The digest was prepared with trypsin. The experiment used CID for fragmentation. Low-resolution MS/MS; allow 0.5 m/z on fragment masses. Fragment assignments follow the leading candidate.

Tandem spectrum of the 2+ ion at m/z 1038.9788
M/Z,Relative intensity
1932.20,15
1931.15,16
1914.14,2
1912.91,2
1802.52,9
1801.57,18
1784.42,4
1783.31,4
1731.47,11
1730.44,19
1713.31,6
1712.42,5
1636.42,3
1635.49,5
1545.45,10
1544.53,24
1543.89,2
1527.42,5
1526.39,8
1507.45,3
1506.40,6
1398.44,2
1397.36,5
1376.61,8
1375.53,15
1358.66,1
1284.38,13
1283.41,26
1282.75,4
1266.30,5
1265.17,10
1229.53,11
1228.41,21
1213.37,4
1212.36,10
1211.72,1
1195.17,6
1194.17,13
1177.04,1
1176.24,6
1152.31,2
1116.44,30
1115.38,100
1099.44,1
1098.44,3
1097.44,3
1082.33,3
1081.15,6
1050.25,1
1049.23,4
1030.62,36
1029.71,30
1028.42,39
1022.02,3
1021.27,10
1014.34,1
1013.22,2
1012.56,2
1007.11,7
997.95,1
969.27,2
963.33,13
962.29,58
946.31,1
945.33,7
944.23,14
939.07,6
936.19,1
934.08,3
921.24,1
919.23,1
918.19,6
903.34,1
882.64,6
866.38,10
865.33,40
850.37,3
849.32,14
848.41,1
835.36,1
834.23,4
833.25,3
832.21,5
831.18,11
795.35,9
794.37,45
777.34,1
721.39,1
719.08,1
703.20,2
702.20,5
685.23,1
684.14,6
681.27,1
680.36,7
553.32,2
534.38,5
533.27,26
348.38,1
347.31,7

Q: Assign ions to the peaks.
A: 347.31 y3 +AEK; 533.27 y4 +W; 680.36 y5 +M[+15.9949]; 794.37 y6 +N; 865.33 y7 +A; 1028.42 y8 +Y; 1115.38 y9 +S; 1228.41 y10 +I; 1375.53 y11 +F; 1506.40 y12 +M; 1635.49 y13 +E; 939.07 y15 2+ +LQ; 702.20 b6; 849.32 b7 +F; 962.29 b8 +I; 1049.23 b9 +S; 1212.36 b10 +Y; 1283.41 b11 +A; 1397.36 b12 +N; 1544.53 b13 +M[+15.9949]; 1730.44 b14 +W; 1801.57 b15 +A; 1097.44 y9-H2O; 1098.44 y9-NH3; 684.14 b6-H2O; 831.18 b7-H2O; 944.23 b8-H2O; 1029.71 p-H2O 2+; 534.38 y4 13C; 681.27 y5 13C; 703.20 b6 13C; 795.35 y6 13C; 850.37 b7 13C; 866.38 y7 13C; 963.33 b8 13C; 1050.25 b9 13C; 1099.44 y9-NH3 13C; 1116.44 y9 13C; 1213.37 b10 13C; 1229.53 y10 13C; 1284.38 b11 13C; 1376.61 y11 13C; 1398.44 b12 13C; 1507.45 y12 13C; 1545.45 b13 13C; 1636.42 y13 13C; 1731.47 b14 13C; 1802.52 b15 13C

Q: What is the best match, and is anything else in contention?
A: EALQEMFISYANM[+15.9949]WAEK
Certainty: 0.99
Lower-ranked matches: -

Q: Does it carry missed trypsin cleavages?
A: Missed cleavages: none.

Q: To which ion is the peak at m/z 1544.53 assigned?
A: m/z 1544.53: b13, the first 13 residues (EALQEMFISYANM), charge 1+.